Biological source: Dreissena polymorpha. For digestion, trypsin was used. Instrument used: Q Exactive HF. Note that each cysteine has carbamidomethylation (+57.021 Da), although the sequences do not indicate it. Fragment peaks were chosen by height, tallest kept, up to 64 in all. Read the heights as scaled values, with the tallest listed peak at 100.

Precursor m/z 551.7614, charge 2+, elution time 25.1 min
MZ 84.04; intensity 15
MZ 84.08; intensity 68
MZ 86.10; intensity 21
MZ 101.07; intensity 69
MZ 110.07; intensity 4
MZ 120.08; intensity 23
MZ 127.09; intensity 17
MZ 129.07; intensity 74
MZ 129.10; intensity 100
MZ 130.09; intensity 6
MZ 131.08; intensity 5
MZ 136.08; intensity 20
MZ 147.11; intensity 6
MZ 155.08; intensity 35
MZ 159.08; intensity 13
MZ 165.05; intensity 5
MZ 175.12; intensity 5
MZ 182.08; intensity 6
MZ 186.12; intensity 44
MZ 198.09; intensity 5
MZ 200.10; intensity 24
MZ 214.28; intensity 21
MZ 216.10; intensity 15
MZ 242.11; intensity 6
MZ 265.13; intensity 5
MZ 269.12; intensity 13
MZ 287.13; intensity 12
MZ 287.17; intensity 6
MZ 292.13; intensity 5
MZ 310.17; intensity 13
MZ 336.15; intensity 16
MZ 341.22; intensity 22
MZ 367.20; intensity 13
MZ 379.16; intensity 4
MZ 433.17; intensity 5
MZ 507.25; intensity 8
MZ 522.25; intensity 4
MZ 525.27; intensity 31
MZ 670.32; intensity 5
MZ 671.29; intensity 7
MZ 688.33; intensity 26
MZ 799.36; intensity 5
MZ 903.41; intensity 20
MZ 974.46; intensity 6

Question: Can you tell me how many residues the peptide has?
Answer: 11 amino acid residues.

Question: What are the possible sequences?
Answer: GAASQYGTGKY (very high, 99%)

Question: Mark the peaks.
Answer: y(1) 182.08, y(2) 310.17, y(3) 367.20, y(5) 525.27, y(6) 688.33, y(8) 903.41, y(9) 974.46, b(2) 129.07, b(3) 200.10, b(4) 287.13, y(5)-H2O 507.25, y(6)-H2O 670.32, y(7)-NH3 799.36, b(4)-H2O 269.12, a(2) 101.07, int. AS-CO 131.08, int. AS 159.08, int. GK 186.12, int. SQ-H2O 198.09, int. SQ 216.10, int. TGK 287.17, int. QY 292.13, imm. Q-NH3 84.04, imm. K-NH3 84.08, imm. Y 136.08